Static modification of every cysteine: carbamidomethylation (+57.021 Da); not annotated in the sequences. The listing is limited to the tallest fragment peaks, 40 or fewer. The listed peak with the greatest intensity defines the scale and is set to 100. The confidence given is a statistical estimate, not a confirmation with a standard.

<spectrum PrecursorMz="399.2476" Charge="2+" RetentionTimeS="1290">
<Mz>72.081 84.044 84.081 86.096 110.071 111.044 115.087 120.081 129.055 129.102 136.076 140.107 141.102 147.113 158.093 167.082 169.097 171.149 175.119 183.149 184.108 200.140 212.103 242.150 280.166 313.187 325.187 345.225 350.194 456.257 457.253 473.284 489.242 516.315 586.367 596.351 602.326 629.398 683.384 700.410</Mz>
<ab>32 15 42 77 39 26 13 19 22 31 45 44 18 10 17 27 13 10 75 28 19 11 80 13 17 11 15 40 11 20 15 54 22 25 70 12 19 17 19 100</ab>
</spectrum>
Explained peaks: 147.11 is y1 +K | 516.32 is y5 | 629.40 is y6 +L | 169.10 is b2 +AP | 129.10 is y1-H2O | 141.10 is a2 | 84.08 is imm(K-NH3) | 86.10 is imm(L/I)
Candidates:
* APLAGK(+56.03)GK 40%
Neutral mass: 796.481 Da

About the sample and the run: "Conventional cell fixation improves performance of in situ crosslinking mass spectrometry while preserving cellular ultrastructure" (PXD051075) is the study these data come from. The study's record names Escherichia coli and Homo sapiens. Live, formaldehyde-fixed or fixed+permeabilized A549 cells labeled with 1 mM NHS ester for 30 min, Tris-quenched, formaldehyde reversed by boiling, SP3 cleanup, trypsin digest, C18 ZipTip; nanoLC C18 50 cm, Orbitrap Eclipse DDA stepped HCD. Recorded for this sample: strain: A549; material: cells; treatment: 4% formaldehyde fixation; dose: 1 mM labeling reagent; time: 30 min labeling; medium: Ham's F-12K with 10% FBS. Enzymatic digestion was performed using trypsin. Precursors were fragmented using HCD; instrument: Orbitrap Eclipse.